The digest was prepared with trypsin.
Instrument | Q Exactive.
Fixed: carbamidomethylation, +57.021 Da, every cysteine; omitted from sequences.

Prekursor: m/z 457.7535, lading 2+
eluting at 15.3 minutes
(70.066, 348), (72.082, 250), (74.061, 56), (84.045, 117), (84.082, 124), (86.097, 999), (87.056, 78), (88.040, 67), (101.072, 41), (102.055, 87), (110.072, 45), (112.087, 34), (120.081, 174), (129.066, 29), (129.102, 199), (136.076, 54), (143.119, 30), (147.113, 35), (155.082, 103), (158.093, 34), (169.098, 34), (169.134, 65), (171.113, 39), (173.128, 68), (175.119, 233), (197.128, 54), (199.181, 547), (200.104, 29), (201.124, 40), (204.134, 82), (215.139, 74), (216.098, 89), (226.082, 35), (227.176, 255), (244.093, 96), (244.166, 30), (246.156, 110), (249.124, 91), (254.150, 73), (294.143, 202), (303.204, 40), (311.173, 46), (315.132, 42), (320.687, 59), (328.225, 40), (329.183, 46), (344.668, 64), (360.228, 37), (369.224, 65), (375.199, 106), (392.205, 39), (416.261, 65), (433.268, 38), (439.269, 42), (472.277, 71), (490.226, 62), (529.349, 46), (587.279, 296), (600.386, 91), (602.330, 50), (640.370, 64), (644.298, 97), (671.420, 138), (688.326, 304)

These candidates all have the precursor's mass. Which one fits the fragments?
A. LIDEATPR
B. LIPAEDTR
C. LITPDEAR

C - LITPDEAR.

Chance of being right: 0.90
Matched peaks:
70.066: imm P
74.061: imm T
84.045: imm E-H2O
86.097: imm L/I
88.040: imm D
102.055: imm E
112.087: imm R-NH3
158.093: y1-NH3
175.119: y1
197.128: int. IT-H2O
199.181: a2
215.139: int. IT
227.176: b2
246.156: y2
294.143: y5(2+)
328.225: b3
344.668: y6(2+)
375.199: y3
392.205: y7-H2O(2+)
490.226: y4
587.279: y5
688.326: y6